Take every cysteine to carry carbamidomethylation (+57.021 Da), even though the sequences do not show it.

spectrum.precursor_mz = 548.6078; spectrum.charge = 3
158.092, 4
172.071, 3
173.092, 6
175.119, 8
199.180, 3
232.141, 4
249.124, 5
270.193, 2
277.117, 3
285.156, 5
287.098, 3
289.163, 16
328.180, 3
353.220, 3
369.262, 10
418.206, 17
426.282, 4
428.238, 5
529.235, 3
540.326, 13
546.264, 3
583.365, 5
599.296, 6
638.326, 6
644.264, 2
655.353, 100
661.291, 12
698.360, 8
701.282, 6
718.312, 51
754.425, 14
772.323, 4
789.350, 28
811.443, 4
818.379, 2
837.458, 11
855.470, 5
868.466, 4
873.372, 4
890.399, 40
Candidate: RIVGNDVTAGNEEGGR
ID confidence: 99%
Alternatives: none
PTMs: none
Elemental formula: C65H110N24O26
Theoretical neutral mass: 1642.8023 Da
Bond coverage: 13 of 15
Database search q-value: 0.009
Annotation:
158.092, 4 y1-17
172.071, 3 internal GN
173.092, 6 internal TA
175.119, 8 y1
199.180, 3 none
232.141, 4 y2
249.124, 5 none
270.193, 2 b2
277.117, 3 none
285.156, 5 none
287.098, 3 internal GND
289.163, 16 y3
328.180, 3 b6^2+
353.220, 3 none
369.262, 10 b3
418.206, 17 y4
426.282, 4 b4
428.238, 5 b8^2+
529.235, 3 y5-18
540.326, 13 b5
546.264, 3 none
583.365, 5 none
599.296, 6 none
638.326, 6 b6-17
644.264, 2 y6-17
655.353, 100 b6
661.291, 12 y6
698.360, 8 none
701.282, 6 y7-17
718.312, 51 y7
754.425, 14 b7
772.323, 4 y8-17
789.350, 28 y8
811.443, 4 none
818.379, 2 none
837.458, 11 b8-18
855.470, 5 b8
868.466, 4 none
873.372, 4 y9-17
890.399, 40 y9

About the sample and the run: Cleavage enzyme: trypsin. Acquired on Q Exactive.